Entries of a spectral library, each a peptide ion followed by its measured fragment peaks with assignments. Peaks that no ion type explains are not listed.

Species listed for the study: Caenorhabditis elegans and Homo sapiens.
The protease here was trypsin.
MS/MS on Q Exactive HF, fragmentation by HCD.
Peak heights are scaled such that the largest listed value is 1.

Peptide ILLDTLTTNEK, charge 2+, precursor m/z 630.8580
```
(199.181, 1.00) "a2"
(227.176, 0.45) "b2"
(129.102, 0.21) "y1-H2O"
(147.113, 0.21) "y1"
(130.086, 0.19) "y1-NH3"
(1034.536, 0.17) "y9"
(342.203, 0.16) "internal LLD"
(921.459, 0.14) "y8"
(592.294, 0.13) "y5"
(806.429, 0.09) "y7"
(491.247, 0.09) "y4"
(102.055, 0.08) "imm(E)"
(258.146, 0.06) "y2-H2O"
(330.168, 0.06) "internal LDT"
(312.155, 0.05) "internal LDT-H2O"
(87.056, 0.04) "imm(N)"
```
Certainty: 99%

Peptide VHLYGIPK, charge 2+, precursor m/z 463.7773
```
(244.166, 1.00) "y2"
(237.135, 0.58) "b2"
(110.072, 0.33) "imm(H)"
(86.097, 0.30) "imm(L/I)"
(70.066, 0.26) "imm(P)"
(129.102, 0.25) "y1-H2O"
(147.113, 0.22) "y1"
(226.155, 0.22) "y2-H2O"
(414.241, 0.21) "y7++"
(350.218, 0.17) "b3"
(334.176, 0.17) "internal LYG"
(251.150, 0.17) "internal HL"
(209.141, 0.14) "a2"
(84.081, 0.13) "imm(K-NH3)"
(570.304, 0.12) "b5"
(72.081, 0.10) "imm(V)"
(690.421, 0.08) "y6"
(223.156, 0.08) "internal HL-CO"
(471.236, 0.08) "internal HLYG"
(130.086, 0.07) "y1-NH3"
(577.335, 0.07) "y5"
(683.386, 0.06) "b6"
(277.155, 0.06) "internal LY"
(101.108, 0.05) "imm(K)"
(136.076, 0.03) "imm(Y)"
(249.160, 0.03) "internal LY-CO"
(655.389, 0.03) "a6"
(227.139, 0.03) "y2-NH3"
(542.308, 0.03) "a5"
(447.263, 0.02) "internal LYGI"
(332.208, 0.02) "b3-H2O"
```
Certainty: 99%